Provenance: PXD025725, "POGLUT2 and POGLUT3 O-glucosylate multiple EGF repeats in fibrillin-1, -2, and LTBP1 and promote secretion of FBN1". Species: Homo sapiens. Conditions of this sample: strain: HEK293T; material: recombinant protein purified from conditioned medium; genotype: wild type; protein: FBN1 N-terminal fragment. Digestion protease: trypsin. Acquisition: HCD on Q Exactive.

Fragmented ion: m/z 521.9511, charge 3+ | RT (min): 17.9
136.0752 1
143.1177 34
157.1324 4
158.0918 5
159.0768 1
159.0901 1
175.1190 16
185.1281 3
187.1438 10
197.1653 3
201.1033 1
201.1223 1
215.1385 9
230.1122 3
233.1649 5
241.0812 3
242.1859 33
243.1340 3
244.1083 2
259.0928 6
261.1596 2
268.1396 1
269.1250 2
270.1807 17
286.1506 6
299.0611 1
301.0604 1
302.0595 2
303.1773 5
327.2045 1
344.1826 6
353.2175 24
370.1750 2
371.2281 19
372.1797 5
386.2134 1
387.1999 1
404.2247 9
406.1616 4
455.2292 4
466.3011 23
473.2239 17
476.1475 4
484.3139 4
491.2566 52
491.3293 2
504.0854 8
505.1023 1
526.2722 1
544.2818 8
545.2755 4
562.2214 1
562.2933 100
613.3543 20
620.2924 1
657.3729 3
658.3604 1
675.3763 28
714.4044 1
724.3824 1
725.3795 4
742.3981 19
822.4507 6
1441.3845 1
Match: (+57.02)-LVTLEEFLASTQR
Reliability: 0.75
Next best: none
Precursor neutral mass: 1562.831 Da
Fragment ions: 143.12 [a1], 157.13 [internal LA-CO], 158.09 [y1-NH3], 159.08 [internal AS], 175.12 [y1], 185.13 [internal LA], 187.14 [internal TL-CO], 201.12 [internal VT], 215.14 [internal TL], 230.11 [internal TQ], 233.16 [internal FL-CO], 241.08 [internal EE-H2O], 242.19 [a2], 243.13 [internal LE], 259.09 [internal EE], 261.16 [internal FL], 270.18 [b2], 286.15 [y2-NH3], 303.18 [y2], 344.18 [internal TLE], 353.22 [b3-H2O], 371.23 [b3], 386.21 [y3-H2O], 387.20 [y3-NH3], 404.22 [y3], 406.16 [internal EEF], 466.30 [b4-H2O], 473.22 [internal TLEE], 484.31 [b4], 491.26 [y4], 544.28 [y5-H2O], 562.29 [y5], 613.35 [b5], 657.37 [y6-H2O], 675.38 [y6], 714.40 [a6], 724.38 [b6-H2O], 742.40 [b6], 822.45 [y7]